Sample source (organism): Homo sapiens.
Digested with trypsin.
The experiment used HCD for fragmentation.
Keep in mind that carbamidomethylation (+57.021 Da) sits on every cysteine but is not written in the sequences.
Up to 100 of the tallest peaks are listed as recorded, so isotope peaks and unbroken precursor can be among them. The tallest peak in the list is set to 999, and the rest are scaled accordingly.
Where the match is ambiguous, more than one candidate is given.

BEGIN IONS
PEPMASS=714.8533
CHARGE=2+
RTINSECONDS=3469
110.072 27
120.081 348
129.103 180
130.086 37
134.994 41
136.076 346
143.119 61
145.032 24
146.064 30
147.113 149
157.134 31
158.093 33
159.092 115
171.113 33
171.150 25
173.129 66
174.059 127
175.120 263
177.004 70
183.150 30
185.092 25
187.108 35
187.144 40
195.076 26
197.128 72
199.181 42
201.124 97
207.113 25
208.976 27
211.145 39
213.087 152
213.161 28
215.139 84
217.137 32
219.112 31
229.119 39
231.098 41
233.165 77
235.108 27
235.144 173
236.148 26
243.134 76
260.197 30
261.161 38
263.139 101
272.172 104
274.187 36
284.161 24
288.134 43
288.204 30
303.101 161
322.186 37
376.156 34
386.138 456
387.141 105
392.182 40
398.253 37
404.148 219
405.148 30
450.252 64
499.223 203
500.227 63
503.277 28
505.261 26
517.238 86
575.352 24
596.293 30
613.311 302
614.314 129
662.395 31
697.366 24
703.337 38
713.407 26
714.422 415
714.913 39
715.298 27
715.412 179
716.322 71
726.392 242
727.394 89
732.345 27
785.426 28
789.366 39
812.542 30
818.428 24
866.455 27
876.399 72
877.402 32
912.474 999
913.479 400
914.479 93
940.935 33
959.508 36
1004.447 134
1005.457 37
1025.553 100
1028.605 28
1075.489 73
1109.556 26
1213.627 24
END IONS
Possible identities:
1. [Acetyl]-METIWIYQFR	99%
Mass error: +0.9 ppm; Cleavages seen: 9 of 9; Protein: Ras-related protein Rab-39A (RAB39A, Q14964); Residues: 1-10; Taxon: Homo sapiens; Precursor neutral mass: 1427.692 Da
Assignments:
912.474  y6
386.138  b3-H2O
913.479  y6 iso1
120.081  imm F
136.076  imm Y
613.311  y4
175.120  y1
726.392  y5
404.148  b3
499.223  b4-H2O
303.101  b2
213.087  internal-ET-H2O
614.314  y4 iso1
174.059  b1
159.092  imm W
387.141  b3-H2O iso1
1025.553  y7
914.479  y6 iso2
727.394  y5 iso1
517.238  b4
215.139  internal-TI
197.128  internal-TI-H2O
450.252  y3
500.227  b4-H2O iso1
231.098  internal-ET
187.144  internal-TI-CO
322.186  y2
376.156  a3
158.093  y1-NH3
596.293  y4-NH3
405.148  b3 iso1
146.064  a1